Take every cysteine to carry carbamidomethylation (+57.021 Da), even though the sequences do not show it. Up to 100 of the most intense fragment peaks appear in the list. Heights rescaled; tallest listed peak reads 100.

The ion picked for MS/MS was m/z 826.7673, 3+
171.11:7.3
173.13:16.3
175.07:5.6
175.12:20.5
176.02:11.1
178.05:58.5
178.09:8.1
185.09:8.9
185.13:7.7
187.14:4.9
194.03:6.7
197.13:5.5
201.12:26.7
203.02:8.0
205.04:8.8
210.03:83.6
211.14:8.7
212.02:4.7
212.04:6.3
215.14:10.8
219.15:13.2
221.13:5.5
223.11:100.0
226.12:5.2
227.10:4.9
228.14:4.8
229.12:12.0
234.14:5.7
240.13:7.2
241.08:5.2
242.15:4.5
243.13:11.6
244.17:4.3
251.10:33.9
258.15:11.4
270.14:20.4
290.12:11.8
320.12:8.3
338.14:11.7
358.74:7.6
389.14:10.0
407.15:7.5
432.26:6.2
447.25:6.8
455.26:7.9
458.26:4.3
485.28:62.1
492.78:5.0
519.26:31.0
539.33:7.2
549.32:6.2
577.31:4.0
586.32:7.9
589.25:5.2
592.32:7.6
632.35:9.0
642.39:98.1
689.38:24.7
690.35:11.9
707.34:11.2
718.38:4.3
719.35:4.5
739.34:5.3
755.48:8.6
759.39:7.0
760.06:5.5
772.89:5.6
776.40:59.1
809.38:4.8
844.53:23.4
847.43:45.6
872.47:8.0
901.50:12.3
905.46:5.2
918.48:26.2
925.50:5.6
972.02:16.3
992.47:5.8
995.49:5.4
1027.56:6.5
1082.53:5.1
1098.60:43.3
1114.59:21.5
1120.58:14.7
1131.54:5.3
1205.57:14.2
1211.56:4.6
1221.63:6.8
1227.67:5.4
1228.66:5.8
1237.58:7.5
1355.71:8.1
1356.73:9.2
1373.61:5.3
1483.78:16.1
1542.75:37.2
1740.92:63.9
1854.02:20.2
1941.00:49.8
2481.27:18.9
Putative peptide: SYSSLSISGIQQQSQEIPLREK, firm
Formula: C106H176N30O38 | Precursor error: +1.6 ppm | Intensity explained: 28% | Bond coverage: 11 of 21 | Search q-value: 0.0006 | From protein: Oxysterol-binding protein homolog 3 (OSH3, P38713) | Measured neutral mass: 2477.280 Da | Stretches of unproven order: S1-Y2, L5-S6, S8-I10, Q13-E16, P18-L19, R20-K22
Interpreted peaks:
* 432.26 = y3+
* 642.39 = y5+
* 755.48 = y6+
* 1227.67 = y10+
* 1355.71 = y11+
* 1483.78 = y12+
* 1740.92 = y15+
* 1854.02 = y16+
* 1027.56 = y18++
* 1114.59 = y20++
* 251.10 = b2+
* 338.14 = b3+
* 995.49 = b10+
* 258.15 = y2-H2O+
* 320.12 = b3-H2O+
* 407.15 = b4-H2O+
* 223.11 = a2+
* 1356.73 = y11+ M+1

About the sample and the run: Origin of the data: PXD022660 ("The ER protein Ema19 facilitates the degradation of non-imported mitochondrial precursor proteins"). Species listed for the study: Chlamydomonas reinhardtii and Saccharomyces cerevisiae. Sample details: material: cell lysate; medium: full medium with 2% glucose; extract: GFP-Trap co-immunoprecipitation, on-bead tryptic digest. Protease for the digest: trypsin. Instrument used: Q Exactive HF. Note that fragments of known charge are reported as if singly charged.